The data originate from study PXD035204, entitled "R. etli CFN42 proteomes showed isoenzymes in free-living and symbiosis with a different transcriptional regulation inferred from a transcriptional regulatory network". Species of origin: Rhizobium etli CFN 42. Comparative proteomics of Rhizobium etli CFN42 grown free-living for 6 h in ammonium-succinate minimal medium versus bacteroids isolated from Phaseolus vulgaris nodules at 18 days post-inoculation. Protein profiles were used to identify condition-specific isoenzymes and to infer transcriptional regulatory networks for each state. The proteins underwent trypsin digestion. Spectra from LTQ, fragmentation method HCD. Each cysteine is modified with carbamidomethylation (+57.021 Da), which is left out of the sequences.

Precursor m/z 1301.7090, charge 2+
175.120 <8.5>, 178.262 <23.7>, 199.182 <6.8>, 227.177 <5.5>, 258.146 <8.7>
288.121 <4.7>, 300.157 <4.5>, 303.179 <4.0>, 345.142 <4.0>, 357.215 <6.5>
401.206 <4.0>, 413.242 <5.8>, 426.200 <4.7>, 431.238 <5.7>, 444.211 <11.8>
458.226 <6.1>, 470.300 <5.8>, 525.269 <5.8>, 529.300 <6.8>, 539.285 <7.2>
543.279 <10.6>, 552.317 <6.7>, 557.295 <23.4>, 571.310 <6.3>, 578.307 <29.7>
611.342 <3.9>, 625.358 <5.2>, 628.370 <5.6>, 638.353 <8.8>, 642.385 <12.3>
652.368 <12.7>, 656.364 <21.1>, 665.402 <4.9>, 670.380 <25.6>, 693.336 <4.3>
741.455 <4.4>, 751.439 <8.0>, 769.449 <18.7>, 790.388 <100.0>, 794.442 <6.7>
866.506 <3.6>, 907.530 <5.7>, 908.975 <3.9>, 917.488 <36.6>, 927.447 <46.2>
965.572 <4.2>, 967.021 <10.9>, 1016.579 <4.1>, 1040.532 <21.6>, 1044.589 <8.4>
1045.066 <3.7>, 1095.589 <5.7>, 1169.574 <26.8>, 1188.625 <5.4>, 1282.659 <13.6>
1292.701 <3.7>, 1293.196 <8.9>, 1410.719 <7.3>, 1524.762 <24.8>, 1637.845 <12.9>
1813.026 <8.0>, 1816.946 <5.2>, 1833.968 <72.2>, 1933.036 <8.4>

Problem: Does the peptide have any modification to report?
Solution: The answer is no.

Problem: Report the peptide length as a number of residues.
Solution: Peptide length = 23 residues.

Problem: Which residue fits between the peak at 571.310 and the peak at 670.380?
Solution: They sit 99.070 apart, and that matches valine (V) (residue mass 99.068).

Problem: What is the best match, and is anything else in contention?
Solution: IIGETGVVPVINQIELHPDFQQR [firm, 99%]

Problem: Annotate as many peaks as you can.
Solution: y1 (175.120), y2 (303.179), y3 (431.238), y4 (578.307), y5 (693.336), y6 (790.388), y7 (927.447), y8 (1040.532), y9 (1169.574), y10 (1282.659), y11 (1410.719), y12 (1524.762), y13 (1637.845), y15 (1833.968), y15²⁺ (917.488), y16 (1933.036), y16²⁺ (967.021), y18²⁺ (1045.066), y19²⁺ (1095.589), y21²⁺ (1188.625), b2 (227.177), b4 (413.242), b6 (571.310), b7 (670.380), b8 (769.449), b9 (866.506), b10 (965.572), b17 (1813.026), y15-NH3 (1816.946), y15-NH3²⁺ (908.975), b7-H2O (652.368), b8-H2O (751.439), a2 (199.182), a7 (642.385), a8 (741.455), precursor-H2O²⁺ (1292.701), precursor-NH3²⁺ (1293.196), internal TGV (258.146), internal GET (288.121), internal IGE (300.157), internal GETG (345.142), internal TGVV (357.215), internal IGET (401.206), internal PVINQ (552.317), internal PVINQI (665.402)

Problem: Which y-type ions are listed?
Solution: y1, y2, y3, y4, y5, y6, y7, y8, y9, y10, y11, y12, y13, y15, y16, y18, y19 and y21.

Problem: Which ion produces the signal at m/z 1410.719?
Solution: The ion at m/z 1410.719 is y11, corresponding to the last 11 residues (QIELHPDFQQR), charge 1+.